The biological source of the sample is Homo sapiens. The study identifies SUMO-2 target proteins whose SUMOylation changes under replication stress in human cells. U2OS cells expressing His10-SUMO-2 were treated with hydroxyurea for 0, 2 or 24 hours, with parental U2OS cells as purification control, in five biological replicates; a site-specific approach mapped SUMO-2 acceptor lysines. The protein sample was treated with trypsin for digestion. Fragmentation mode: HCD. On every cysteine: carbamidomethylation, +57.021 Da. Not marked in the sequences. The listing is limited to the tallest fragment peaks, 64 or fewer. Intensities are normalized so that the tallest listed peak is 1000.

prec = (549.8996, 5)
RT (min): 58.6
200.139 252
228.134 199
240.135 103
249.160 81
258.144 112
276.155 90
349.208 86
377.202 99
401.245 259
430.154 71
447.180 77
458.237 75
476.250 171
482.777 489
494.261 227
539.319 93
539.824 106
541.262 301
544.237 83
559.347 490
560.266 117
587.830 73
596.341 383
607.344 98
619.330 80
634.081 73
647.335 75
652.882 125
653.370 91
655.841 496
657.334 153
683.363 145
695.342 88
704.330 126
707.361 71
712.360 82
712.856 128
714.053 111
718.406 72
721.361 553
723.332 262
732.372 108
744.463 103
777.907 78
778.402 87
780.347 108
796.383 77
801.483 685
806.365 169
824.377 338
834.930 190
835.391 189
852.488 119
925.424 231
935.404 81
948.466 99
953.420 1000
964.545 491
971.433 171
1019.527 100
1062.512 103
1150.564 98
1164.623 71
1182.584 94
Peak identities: 801.483: y8, 721.361: b12++, 655.841: b11++, 964.545: y9, 559.347: y5, 482.777: y9++, 596.341: y11++, 401.245: y8++, 200.139: int IN-CO, 494.261: b4, 228.134: int IN, 834.930: b14++, 476.250: b4-H2O, 712.856: b12-H2O++ 13C, 652.882: y12++, 539.824: y10++ 13C, 744.463: y7, 607.344: b5, 539.319: y10++, 778.402: b13++ 13C, 349.208: y3, 712.360: b12-H2O++, 777.907: b13++, 587.830: y11-NH3++, 718.406: y13++
Proposed sequence: KYTTLSYRAPEMINLYGGKPITTK
Confidence: 0.90
Chemical formula: C125H201N31O36S
Precursor error: +1.6 ppm
Explained intensity: 52%
Cleavages seen: 11 of 23
Order not shown by the fragments: K1-T4, S6-E11, G18-K19, P20-I21, T22-K24